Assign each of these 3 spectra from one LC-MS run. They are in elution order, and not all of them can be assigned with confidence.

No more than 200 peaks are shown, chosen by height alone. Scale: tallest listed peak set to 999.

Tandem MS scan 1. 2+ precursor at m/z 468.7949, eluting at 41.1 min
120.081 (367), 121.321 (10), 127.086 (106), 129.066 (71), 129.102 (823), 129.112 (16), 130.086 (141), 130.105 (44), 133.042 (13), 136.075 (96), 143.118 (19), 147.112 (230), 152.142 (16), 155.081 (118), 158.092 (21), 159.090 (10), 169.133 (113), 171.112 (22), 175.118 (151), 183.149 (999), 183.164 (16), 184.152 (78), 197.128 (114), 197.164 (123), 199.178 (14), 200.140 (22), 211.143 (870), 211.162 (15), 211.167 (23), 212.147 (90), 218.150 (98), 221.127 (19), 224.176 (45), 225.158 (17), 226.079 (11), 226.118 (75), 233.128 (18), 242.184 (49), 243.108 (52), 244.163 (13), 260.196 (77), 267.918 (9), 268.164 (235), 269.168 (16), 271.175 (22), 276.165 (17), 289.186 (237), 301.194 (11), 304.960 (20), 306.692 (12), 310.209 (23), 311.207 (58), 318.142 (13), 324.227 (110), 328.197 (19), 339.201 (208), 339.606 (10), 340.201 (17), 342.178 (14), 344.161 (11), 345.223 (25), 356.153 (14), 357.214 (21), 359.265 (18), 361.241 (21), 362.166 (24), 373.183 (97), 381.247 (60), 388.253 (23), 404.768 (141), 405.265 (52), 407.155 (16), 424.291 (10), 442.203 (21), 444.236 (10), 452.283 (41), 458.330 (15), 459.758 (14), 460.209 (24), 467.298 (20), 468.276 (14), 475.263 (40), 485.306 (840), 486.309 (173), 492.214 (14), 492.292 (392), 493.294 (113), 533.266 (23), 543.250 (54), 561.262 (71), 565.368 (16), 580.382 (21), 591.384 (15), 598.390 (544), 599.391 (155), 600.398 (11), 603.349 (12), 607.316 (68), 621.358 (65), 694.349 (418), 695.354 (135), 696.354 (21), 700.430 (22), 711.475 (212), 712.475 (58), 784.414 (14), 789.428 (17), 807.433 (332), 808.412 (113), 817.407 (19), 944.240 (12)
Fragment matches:
* 129.066 = b2
* 129.102 = y1-H2O
* 130.086 = y1-NH3
* 130.105 = y1-H2O isotope
* 147.112 = y1
* 200.140 = y2-H2O
* 218.150 = y2
* 226.118 = b3
* 268.164 = int. PVA
* 269.168 = int. PVA isotope
* 271.175 = y3-H2O
* 289.186 = y3
* 310.209 = int. IPV
* 311.207 = a4
* 324.227 = int. PII
* 339.201 = b4
* 340.201 = b4 isotope
* 381.247 = int. IPVA
* 388.253 = y4
* 404.768 = y8++
* 405.265 = y8++ isotope
* 424.291 = a5
* 452.283 = b5
* 485.306 = y5
* 486.309 = y5 isotope
* 591.384 = int. PIIPVA
* 598.390 = y6
* 599.391 = y6 isotope
* 600.398 = y6 2nd isotope
* 711.475 = y7
* 712.475 = y7 isotope
Possible sequences:
#1 GAPIIPVAAK (99%)
Calculated monoisotopic mass: 935.5804 Da
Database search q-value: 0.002
Taxon: Mus musculus
Measured neutral mass: 935.575 Da

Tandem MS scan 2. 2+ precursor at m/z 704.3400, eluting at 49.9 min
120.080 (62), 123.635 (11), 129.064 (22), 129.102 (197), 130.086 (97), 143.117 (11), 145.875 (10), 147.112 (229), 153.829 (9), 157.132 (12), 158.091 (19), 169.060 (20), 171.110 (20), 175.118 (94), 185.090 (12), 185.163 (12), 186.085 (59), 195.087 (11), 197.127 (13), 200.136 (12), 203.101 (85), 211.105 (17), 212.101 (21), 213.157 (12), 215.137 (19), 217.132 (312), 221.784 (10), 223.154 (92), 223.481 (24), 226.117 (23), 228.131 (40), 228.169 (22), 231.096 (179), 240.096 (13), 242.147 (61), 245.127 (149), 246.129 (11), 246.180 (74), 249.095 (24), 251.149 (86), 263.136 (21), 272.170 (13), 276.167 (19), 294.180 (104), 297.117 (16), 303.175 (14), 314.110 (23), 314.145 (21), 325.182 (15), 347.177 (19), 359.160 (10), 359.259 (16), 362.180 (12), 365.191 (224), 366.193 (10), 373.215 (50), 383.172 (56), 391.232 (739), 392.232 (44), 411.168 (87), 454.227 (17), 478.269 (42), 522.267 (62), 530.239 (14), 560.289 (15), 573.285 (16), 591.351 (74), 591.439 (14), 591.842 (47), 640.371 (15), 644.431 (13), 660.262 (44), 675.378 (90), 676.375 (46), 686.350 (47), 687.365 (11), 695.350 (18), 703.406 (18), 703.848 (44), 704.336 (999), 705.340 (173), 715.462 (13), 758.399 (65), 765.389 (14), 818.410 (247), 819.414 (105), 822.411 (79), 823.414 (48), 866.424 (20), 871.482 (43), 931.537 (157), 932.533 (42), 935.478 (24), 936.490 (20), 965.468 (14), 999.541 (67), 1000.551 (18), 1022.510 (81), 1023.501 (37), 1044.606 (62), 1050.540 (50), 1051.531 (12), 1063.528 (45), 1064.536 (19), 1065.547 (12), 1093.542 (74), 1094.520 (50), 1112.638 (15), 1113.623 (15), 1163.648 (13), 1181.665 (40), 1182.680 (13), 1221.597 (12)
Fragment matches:
* 120.080 = F immonium
* 158.091 = a2
* 169.060 = b2-NH3
* 175.118 = y1
* 186.085 = b2
* 297.117 = b3-NH3
* 314.145 = b3
* 560.289 = y5-NH3
* 818.410 = y8
* 819.414 = y8 isotope
* 965.468 = y9
* 1022.510 = y10
* 1093.542 = y11
* 1221.597 = y12
Possible sequences:
#1 GQQAGFPGSTGPFR with an M+1 precursor (65%)
Measured neutral mass: 1406.665 Da (M+1 peak)

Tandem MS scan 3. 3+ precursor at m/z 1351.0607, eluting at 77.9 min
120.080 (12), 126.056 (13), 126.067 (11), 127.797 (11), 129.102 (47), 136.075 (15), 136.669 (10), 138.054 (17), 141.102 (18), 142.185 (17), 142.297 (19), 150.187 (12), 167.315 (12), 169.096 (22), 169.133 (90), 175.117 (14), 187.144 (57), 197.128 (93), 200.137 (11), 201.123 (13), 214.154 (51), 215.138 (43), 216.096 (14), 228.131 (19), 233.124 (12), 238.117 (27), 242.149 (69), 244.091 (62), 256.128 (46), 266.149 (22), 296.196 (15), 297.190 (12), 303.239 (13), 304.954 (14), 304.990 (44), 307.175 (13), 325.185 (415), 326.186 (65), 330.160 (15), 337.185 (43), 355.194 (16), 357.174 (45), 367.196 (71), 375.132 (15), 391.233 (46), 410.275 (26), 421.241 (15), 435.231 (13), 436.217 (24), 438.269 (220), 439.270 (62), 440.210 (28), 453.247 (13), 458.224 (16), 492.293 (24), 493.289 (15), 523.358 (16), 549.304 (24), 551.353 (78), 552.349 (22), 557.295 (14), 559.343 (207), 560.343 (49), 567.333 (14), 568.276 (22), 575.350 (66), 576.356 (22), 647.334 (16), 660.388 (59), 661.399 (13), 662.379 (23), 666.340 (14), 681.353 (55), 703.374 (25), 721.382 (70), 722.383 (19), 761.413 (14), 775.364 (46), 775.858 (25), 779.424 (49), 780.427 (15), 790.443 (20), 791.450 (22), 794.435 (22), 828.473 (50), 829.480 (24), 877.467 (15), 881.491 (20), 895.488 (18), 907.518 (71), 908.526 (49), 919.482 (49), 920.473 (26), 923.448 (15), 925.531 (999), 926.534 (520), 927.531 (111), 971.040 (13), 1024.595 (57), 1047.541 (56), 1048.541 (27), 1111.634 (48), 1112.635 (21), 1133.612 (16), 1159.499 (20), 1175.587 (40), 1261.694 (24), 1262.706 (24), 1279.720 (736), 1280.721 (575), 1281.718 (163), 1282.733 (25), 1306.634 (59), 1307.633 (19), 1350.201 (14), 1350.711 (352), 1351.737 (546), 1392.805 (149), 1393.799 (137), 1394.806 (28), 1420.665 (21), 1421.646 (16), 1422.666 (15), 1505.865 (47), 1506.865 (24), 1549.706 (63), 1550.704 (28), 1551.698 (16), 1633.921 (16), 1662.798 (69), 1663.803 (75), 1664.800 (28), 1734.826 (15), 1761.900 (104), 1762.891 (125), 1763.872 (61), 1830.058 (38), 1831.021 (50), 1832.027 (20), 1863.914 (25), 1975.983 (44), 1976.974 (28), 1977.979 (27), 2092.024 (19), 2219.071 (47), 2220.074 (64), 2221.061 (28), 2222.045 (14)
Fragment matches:
* 129.102 = y1-H2O
* 136.075 = Y immonium
* 141.102 = int. PA-CO
* 169.096 = int. PA
* 169.133 = int. PV-CO
* 187.144 = int. TI-CO
* 197.128 = int. PV
* 200.137 = int. VQ-CO
* 201.123 = int. VT
* 214.154 = int. QI-CO
* 215.138 = int. TI
* 216.096 = int. SQ
* 228.131 = int. VQ
* 238.117 = int. PAS-H2O
* 242.149 = int. QI
* 244.091 = int. NE
* 256.128 = int. PAS
* 266.149 = int. PPA
* 325.185 = int. QPV
* 326.186 = int. QPV isotope
* 330.160 = int. TID
* 355.194 = int. PASV
* 357.174 = int. NEI
* 367.196 = int. PPAT
* 375.132 = int. MNE
* 391.233 = b3
* 438.269 = int. PVQI
* 439.270 = int. PVQI isotope
* 440.210 = int. DQPV
* 458.224 = int. TIDQ
* 551.353 = int. PVQII
* 559.343 = y5
* 560.343 = y5 isotope
* 575.350 = b5
* 576.356 = b5 isotope
* 660.388 = y6
* 662.379 = b6
* 775.364 = b13++
* 790.443 = b7
* 791.450 = b7 isotope
* 828.473 = y8
* 829.480 = y8 isotope
* 907.518 = y9-H2O
* 908.526 = y9-H2O isotope
* 919.482 = b8
* 923.448 = b16-NH3++
* 925.531 = y9
* 926.534 = y9 isotope
* 927.531 = y9 2nd isotope
* 971.040 = y19-NH3++
* 1024.595 = y10
* 1047.541 = b9
* 1048.541 = b9 isotope
* 1111.634 = y11
* 1112.635 = y11 isotope
* 1175.587 = b10
* 1261.694 = y13-H2O
* 1262.706 = y13-NH3
* 1279.720 = y13
* 1280.721 = y13 isotope
* 1281.718 = y13 2nd isotope
* 1306.634 = b11
* 1307.633 = b11 isotope
* 1392.805 = y14
* 1393.799 = y14 isotope
* 1394.806 = y14 2nd isotope
* 1420.665 = b12
* 1505.865 = y15
* 1506.865 = y15 isotope
* 1549.706 = b13
* 1550.704 = b13 isotope
* 1551.698 = b13 2nd isotope
* 1633.921 = y16
* 1662.798 = b14
* 1663.803 = b14 isotope
* 1664.800 = b14 2nd isotope
* 1761.900 = b15
* 1762.891 = b15 isotope
* 1830.058 = y18
* 1975.983 = b17
* 1976.974 = b17 isotope
* 1977.979 = b17 2nd isotope
* 2219.071 = b19
* 2220.074 = b19 isotope
* 2221.061 = b19 2nd isotope
* 2222.045 = b19 3rd isotope
Possible sequences:
#1 KYVLASQEQQMNEIVTIDQPVQIIPASVPPATPTTIK with an M+3 precursor (99%)
Calculated monoisotopic mass: 4047.1602 Da
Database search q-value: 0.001
Taxon: Mus musculus
Measured neutral mass: 4050.160 Da (M+3 peak)

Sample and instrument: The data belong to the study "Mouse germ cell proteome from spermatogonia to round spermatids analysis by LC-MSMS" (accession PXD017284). Derived from Mus musculus. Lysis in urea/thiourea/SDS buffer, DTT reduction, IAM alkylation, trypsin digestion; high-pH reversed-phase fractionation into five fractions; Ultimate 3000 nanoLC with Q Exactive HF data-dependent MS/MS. Sample details: material: male germ cells; fraction: fraction 4. enzyme=trypsin. Precursors were fragmented using HCD; instrument: Q Exactive HF.